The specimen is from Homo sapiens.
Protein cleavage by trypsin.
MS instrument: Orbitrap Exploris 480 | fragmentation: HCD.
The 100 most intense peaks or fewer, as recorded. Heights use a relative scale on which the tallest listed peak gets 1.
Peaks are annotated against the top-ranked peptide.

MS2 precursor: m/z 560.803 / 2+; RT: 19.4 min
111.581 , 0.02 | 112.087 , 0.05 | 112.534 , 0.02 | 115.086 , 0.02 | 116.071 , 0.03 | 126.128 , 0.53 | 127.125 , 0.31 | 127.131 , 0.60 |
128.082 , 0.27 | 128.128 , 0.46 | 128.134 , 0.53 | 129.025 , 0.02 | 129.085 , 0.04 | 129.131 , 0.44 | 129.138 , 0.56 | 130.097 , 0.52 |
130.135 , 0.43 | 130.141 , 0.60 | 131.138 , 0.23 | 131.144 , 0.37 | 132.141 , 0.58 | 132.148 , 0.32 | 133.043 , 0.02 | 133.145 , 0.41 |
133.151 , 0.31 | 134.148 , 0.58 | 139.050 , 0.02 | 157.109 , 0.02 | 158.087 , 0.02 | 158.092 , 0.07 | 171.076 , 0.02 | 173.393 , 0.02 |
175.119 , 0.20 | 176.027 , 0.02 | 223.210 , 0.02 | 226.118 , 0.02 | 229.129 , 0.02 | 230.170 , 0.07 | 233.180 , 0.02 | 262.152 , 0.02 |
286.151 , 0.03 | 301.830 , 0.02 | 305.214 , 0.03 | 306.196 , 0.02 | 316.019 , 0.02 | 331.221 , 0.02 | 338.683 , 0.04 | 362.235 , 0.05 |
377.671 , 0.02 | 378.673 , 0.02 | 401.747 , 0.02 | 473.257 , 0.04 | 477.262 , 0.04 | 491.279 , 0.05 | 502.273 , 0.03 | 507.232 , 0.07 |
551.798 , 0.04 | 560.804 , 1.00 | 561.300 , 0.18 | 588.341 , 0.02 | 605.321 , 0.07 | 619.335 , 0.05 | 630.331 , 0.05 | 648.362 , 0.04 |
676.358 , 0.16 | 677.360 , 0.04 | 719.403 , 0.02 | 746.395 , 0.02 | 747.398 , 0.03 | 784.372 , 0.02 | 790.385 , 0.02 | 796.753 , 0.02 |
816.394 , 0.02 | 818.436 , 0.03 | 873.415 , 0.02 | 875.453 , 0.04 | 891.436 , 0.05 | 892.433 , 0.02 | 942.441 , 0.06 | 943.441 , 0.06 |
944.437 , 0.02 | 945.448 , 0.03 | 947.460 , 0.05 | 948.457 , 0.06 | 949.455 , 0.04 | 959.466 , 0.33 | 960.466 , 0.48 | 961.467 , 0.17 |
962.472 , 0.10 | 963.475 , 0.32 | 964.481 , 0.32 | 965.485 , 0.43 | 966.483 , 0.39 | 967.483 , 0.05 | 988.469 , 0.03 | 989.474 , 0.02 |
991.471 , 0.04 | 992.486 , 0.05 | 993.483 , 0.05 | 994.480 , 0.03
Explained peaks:
175.119	y1 +R
502.273	y6
630.331	y7 +Q
362.235	b1 +(tmtpro)-G
491.279	b2 +E
619.335	b3 +Q
676.358	b4 +G
747.398	b5 +A
818.436	b6 +A
875.453	b7 +G
157.109	y1-H2O
158.092	y1-NH3
229.129	y2-NH3
286.151	y3-NH3
648.362	a4
719.403	a5
551.798	precursor-H2O++
560.804	precursor++
112.087	imm. R-NH3
305.214	whole tag
126.128	tag reporter
127.125	tag reporter
127.131	tag reporter
128.128	tag reporter
128.134	tag reporter
129.131	tag reporter
129.138	tag reporter
130.135	tag reporter
130.141	tag reporter
131.138	tag reporter
131.144	tag reporter
132.141	tag reporter
132.148	tag reporter
133.145	tag reporter
133.151	tag reporter
134.148	tag reporter
677.360	b4 iso1
Putative peptide: (tmtpro)-GEQGAAGAR (prob. 0.99)
Modifications: a TMTpro tag on the N-terminus; Formula: C39[13C]7H78N14[15N]2O16; Bond coverage: 8 of 8; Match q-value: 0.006; Source protein: N-acetylglucosamine-6-phosphate deacetylase (AMDHD2, Q9Y303); Residues: 3-11; Precursor neutral mass: 1119.591 Da